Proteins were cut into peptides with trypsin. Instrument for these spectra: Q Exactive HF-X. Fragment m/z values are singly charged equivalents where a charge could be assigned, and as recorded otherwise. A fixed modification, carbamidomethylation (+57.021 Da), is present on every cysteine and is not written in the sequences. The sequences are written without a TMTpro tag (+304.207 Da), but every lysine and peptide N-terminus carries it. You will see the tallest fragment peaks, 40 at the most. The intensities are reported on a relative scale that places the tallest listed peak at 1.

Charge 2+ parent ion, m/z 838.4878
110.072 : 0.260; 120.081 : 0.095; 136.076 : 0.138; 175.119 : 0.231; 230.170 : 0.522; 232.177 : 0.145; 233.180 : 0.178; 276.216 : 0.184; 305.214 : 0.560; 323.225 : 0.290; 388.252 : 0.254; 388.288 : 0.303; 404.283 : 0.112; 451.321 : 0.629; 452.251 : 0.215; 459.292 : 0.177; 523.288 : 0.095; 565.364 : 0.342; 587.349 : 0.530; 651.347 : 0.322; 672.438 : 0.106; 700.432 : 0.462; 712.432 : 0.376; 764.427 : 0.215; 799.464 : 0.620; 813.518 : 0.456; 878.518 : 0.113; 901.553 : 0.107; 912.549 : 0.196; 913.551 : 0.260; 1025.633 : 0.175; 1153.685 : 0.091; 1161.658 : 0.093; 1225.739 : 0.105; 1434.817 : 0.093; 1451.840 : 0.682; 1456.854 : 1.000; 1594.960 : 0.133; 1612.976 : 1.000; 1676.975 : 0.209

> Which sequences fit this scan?
M[Oxidation]AQILSFNK
Est. probability: 0.99

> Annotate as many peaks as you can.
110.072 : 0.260 ?; 120.081 : 0.095 immonium F; 136.076 : 0.138 ?; 175.119 : 0.231 ?; 230.170 : 0.522 ?; 232.177 : 0.145 ?; 233.180 : 0.178 ?; 276.216 : 0.184 ?; 305.214 : 0.560 intact tag; 323.225 : 0.290 ?; 388.252 : 0.254 ?; 388.288 : 0.303 ?; 404.283 : 0.112 ?; 451.321 : 0.629 y1; 452.251 : 0.215 b1; 459.292 : 0.177 b2-CH4SO; 523.288 : 0.095 b2; 565.364 : 0.342 y2; 587.349 : 0.530 b3-CH4SO; 651.347 : 0.322 b3; 672.438 : 0.106 ?; 700.432 : 0.462 b4-CH4SO; 712.432 : 0.376 y3; 764.427 : 0.215 b4; 799.464 : 0.620 y4; 813.518 : 0.456 b5-CH4SO; 878.518 : 0.113 ?; 901.553 : 0.107 ?; 912.549 : 0.196 y5; 913.551 : 0.260 ?; 1025.633 : 0.175 y6; 1153.685 : 0.091 y7; 1161.658 : 0.093 b8-CH4SO; 1225.739 : 0.105 ?; 1434.817 : 0.093 ?; 1451.840 : 0.682 ?; 1456.854 : 1.000 ?; 1594.960 : 0.133 ?; 1612.976 : 1.000 ?; 1676.975 : 0.209 ?

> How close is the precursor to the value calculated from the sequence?
Expected m/z 838.4885; deviation -0.8 ppm.

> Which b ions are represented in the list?
b1, b2, b3 and b4.

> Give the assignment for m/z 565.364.
The signal at m/z 565.364 corresponds to y2, namely the last 2 residues (NK), charge 1+.